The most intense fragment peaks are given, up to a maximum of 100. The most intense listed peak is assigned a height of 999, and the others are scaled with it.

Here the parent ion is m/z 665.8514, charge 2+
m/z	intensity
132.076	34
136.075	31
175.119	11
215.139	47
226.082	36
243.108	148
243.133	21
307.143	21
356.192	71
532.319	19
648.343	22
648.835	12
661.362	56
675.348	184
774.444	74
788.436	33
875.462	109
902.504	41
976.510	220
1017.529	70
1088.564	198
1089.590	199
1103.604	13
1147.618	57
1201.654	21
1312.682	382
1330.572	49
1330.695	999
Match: ELADQLEQTKR
Match confidence: 99%
PTMs: none; Elemental formula: C55H95N17O21; Calculated mass: 1329.6888 Da; Precursor error: -0.4 ppm; Share of listed intensity explained: 49%; Backbone bonds with an ion: 8 of 10; Measured neutral mass: 1329.688 Da; Residues whose order the peaks leave open: Q8-K10
Marked peaks: {"y_1": 175.119, "a_2": 215.139, "b_2": 243.133, "y_4": 532.319, "y_5": 661.362, "y_6": 774.444, "y_7": 902.504, "y_8": 1017.529, "y_9": 1088.564, "y_10": 1201.654, "parent": 1330.695}

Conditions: Source species: Mus musculus. The digestion used trypsin. For these measurements the instrument was Orbitrap Fusion Lumos. These are deconvoluted peaks, so an ion of higher charge, the precursor included, can appear at its 1+ m/z.